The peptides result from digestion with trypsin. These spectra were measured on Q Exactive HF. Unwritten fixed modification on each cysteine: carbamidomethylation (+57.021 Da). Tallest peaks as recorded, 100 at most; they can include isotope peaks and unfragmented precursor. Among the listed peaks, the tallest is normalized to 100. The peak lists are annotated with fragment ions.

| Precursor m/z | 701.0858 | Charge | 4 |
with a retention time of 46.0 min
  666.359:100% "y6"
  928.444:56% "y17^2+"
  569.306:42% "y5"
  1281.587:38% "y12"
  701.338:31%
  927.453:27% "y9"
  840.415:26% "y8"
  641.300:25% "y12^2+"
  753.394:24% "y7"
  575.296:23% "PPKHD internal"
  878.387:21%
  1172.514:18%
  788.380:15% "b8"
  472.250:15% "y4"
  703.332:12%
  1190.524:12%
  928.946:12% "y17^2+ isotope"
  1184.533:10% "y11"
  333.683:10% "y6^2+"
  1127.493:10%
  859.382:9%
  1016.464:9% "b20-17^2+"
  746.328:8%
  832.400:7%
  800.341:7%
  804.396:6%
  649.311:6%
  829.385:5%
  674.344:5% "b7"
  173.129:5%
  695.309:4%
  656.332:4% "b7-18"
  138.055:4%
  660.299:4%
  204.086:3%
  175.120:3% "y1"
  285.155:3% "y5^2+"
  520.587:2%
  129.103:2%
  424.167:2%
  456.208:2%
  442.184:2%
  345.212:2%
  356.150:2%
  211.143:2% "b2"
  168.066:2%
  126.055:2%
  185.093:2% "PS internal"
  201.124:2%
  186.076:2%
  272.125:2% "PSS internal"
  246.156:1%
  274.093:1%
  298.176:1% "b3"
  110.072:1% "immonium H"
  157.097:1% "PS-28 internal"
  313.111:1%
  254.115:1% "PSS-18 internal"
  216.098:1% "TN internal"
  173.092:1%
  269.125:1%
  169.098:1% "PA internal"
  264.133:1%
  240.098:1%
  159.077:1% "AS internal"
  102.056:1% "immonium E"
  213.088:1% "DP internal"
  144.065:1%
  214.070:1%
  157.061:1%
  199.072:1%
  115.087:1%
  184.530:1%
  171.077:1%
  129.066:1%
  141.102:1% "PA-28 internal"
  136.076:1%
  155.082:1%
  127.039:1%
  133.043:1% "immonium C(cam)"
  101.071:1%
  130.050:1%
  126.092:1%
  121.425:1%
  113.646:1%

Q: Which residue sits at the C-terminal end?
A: Arginine, written R.

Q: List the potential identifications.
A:
* LPSSSTTNASPPKHDPPCSSSPPPAER | 99%

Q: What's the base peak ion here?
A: m/z 666.359 is identified as y6, representing the last 6 residues (PPPAER), charge 1+.